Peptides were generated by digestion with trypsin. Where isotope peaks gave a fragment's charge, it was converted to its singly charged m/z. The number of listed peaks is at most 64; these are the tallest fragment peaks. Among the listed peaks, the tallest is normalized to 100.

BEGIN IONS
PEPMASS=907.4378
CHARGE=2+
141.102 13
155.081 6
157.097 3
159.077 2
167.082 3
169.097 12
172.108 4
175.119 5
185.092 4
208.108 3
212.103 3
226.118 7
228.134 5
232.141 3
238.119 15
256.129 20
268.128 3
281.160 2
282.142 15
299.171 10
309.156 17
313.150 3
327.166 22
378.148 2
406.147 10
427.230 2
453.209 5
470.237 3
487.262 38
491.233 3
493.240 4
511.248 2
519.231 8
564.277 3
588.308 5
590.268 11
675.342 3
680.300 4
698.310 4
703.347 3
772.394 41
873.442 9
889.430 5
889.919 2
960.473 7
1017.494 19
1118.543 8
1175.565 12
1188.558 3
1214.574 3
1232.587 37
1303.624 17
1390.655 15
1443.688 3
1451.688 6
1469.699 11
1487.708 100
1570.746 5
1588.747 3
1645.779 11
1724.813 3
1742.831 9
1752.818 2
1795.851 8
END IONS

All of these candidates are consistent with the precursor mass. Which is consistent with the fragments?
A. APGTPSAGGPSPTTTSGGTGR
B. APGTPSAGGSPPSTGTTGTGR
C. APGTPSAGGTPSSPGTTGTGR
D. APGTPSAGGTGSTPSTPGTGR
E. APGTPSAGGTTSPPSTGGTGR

Choice D, APGTPSAGGTGSTPSTPGTGR. Ion matches (b and y): 15 for A, 15 for B, 16 for C, 22 for D and 16 for E.

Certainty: 0.99
Fragment matches: y(1)+ 175.12, y(2)+ 232.14, y(5)+ 487.26, y(6)+ 588.31, y(7)+ 675.34, y(8)+ 772.39, y(9)+ 873.44, y(10)+ 960.47, y(11)+ 1017.49, y(12)+ 1118.54, y(13)+ 1175.57, y(14)+ 1232.59, y(15)+ 1303.62, y(16)+ 1390.66, y(17)+ 1487.71, y(18)+ 1588.75, y(19)+ 1645.78, y(20)+ 1742.83, b(2)+ 169.10, b(3)+ 226.12, b(4)+ 327.17, b(6)+ 511.25, y(5)-NH3+ 470.24, y(14)-H2O+ 1214.57, y(17)-H2O+ 1469.70, y(18)-H2O+ 1570.75, y(20)-H2O+ 1724.81, b(3)-H2O+ 208.11, b(4)-H2O+ 309.16, b(6)-H2O+ 493.24, b(7)-H2O+ 564.28, a(2)+ 141.10, a(4)+ 299.17, int(PG) 155.08, int(PS-CO) 157.10, int(GT) 159.08, int(PS-H2O) 167.08, int(PS) 185.09, int(PGT-H2O) 238.12, int(PGT) 256.13, int(PSAG) 313.15